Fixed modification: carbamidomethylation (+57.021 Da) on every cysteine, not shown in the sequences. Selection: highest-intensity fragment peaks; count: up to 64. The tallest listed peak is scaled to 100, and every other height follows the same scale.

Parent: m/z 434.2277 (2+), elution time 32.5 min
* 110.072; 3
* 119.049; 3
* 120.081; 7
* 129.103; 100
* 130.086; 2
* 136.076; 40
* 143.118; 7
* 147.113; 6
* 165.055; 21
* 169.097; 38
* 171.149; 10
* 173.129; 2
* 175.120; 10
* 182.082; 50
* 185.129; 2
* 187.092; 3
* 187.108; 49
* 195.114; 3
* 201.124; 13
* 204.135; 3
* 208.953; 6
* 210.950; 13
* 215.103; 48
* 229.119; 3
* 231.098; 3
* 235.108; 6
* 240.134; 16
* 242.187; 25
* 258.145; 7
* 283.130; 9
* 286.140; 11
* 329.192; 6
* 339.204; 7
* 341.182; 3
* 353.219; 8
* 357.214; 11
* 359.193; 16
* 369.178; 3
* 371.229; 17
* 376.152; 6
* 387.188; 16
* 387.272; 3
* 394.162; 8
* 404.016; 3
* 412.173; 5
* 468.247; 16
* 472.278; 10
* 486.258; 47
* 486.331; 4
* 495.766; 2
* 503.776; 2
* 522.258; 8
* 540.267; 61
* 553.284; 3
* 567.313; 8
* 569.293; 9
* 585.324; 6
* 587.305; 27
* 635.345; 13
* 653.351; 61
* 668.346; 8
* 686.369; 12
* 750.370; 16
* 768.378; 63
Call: VDIKETY - 99%
Modifications: none | Calculated monoisotopic mass: 866.4385 Da | Error: +2.6 ppm | Bond coverage: 6 of 6 | Protein match: Cerebral cavernous malformations 2 protein (CCM2, Q9BSQ5) | Neutral mass: 866.441 Da | Order not shown by the fragments: none
Fragment matches: [(136.076, "immonium Y"), (182.082, "y1+"), (187.108, "a2+"), (201.124, "internal-DI-CO"), (215.103, "b2+"), (229.119, "internal-DI"), (231.098, "internal-ET"), (240.134, "internal-KE-H2O"), (242.187, "internal-IK"), (258.145, "internal-KE"), (283.130, "y2+"), (341.182, "internal-KET-H2O"), (353.219, "internal-IKE-H2O"), (357.214, "internal-DIK"), (359.193, "internal-KET"), (371.229, "internal-IKE"), (394.162, "y3-H2O+"), (412.173, "y3+"), (472.278, "internal-IKET"), (486.258, "internal-DIKE"), (522.258, "y4-H2O+"), (540.267, "y4+"), (567.313, "b5-H2O+"), (585.324, "b5+"), (635.345, "y5-H2O+"), (653.351, "y5+"), (686.369, "b6+"), (750.370, "y6-H2O+"), (768.378, "y6+")]

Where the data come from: Sample: Homo sapiens. Precursors were fragmented using HCD.